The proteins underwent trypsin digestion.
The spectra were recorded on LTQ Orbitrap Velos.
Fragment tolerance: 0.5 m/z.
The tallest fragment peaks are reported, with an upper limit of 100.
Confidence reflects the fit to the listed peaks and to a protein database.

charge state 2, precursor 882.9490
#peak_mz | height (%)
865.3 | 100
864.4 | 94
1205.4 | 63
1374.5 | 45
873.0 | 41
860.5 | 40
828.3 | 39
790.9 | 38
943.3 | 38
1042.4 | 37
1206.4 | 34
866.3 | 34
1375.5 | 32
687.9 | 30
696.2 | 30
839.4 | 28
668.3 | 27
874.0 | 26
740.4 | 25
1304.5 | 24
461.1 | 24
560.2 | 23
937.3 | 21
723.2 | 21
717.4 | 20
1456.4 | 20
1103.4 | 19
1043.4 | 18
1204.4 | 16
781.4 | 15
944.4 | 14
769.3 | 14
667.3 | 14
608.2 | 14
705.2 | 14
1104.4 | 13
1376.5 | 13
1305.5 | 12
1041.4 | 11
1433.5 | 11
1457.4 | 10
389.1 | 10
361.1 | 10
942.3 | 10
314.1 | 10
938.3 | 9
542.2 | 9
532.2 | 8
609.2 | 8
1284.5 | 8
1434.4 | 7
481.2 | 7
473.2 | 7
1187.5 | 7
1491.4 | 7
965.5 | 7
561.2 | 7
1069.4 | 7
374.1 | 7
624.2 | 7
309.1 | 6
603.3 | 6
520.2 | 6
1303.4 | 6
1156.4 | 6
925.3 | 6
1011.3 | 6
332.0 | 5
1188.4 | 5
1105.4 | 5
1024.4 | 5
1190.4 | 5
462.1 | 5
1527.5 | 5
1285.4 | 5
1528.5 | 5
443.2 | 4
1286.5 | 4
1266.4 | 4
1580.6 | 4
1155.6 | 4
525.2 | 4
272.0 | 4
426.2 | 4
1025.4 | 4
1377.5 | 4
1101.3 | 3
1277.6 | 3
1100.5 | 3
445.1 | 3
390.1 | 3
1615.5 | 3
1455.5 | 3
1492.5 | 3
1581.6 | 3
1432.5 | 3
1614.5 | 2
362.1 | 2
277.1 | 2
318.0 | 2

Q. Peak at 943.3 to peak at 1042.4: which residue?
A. The step is 99.1; valine (V) has residue mass 99.1 and matches it.

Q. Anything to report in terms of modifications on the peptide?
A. Yes, it carries a SILAC label on K9 and a SILAC label on K16.

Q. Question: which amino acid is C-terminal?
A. K, that is, lysine.

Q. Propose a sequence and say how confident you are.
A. SPFEVYVDK[Label:2H(4)]SQGDASK[Label:2H(4)]
Est. probability: 99%

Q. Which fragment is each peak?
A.
309.1 → y(3)
314.1 → b(3)-H2O
332.0 → b(3)
443.2 → b(4)-H2O
461.1 → b(4)
462.1 → b(4) isotope
481.2 → y(5)
532.2 → a(5)
542.2 → b(5)-H2O
560.2 → b(5)
561.2 → b(5) isotope
603.3 → y(11) 2+
609.2 → y(6)
696.2 → y(7)
705.2 → b(6)-H2O
717.4 → y(13) 2+
723.2 → b(6)
790.9 → y(14) 2+
828.3 → y(8)
839.4 → y(15) 2+
925.3 → y(9)-H2O
937.3 → b(8)
938.3 → b(8) isotope
943.3 → y(9)
944.4 → y(9) isotope
1024.4 → y(10)-H2O
1041.4 → a(9)
1042.4 → y(10)
1043.4 → y(10) isotope
1069.4 → b(9)
1156.4 → b(10)
1187.5 → y(11)-H2O
1205.4 → y(11)
1206.4 → y(11) isotope
1266.4 → b(11)-H2O
1284.5 → b(11)
1285.4 → b(11) isotope
1304.5 → y(12)
1305.5 → y(12) isotope
1433.5 → y(13)
1434.4 → y(13) isotope
1456.4 → b(13)
1457.4 → b(13) isotope
1527.5 → b(14)
1528.5 → b(14) isotope
1580.6 → y(14)
1581.6 → y(14) isotope
1614.5 → b(15)

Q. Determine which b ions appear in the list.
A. b3, b4, b5, b6, b8, b9, b10, b11, b13, b14 and b15.

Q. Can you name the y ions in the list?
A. y3, y5, y6, y7, y8, y9, y10, y11, y12, y13, y14 and y15.